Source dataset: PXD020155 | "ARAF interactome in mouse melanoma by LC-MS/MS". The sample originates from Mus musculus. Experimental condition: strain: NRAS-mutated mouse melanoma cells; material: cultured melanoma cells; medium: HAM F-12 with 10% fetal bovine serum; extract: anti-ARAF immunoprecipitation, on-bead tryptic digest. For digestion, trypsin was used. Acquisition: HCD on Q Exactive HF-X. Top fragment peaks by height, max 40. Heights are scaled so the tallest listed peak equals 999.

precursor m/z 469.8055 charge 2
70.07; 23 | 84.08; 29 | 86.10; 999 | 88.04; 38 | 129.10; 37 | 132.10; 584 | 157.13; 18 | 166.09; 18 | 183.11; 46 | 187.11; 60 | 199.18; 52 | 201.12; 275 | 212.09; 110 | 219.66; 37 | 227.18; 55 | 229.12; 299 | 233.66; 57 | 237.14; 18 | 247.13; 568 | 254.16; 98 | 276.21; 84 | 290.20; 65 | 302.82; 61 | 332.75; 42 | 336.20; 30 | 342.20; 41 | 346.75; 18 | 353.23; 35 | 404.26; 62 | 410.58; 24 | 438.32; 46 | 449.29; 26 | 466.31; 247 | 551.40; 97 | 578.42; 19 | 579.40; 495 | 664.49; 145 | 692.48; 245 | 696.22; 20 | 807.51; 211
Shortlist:
#1 PRVLLLDL: 99%
Theoretical neutral mass: 937.5961 Da
Precursor error: +0.4 ppm
Share of listed intensity explained: 84%
Protein: Dihydrolipoyllysine-residue succinyltransferase component of 2-oxoglutarate dehydrogenase complex, mitochondrial (Dlst, Q9D2G2)
Protein positions: 447-454
Measured neutral mass: 937.596 Da
Peptide ends: one end was not made by the enzyme
What each peak is: 70.07 -> imm. P, 86.10 -> imm. L/I, 88.04 -> imm. D, 132.10 -> y1, 199.18 -> int LL-CO, 227.18 -> int LL, 229.12 -> y2-H2O, 233.66 -> b4²⁺, 237.14 -> b2-NH3, 247.13 -> y2, 254.16 -> b2, 290.20 -> b5²⁺, 336.20 -> b3-NH3, 342.20 -> y3-H2O, 346.75 -> b6²⁺, 353.23 -> b3, 404.26 -> b7²⁺, 438.32 -> a4, 449.29 -> b4-NH3, 466.31 -> b4, 551.40 -> a5, 579.40 -> b5, 664.49 -> a6, 692.48 -> b6, 807.51 -> b7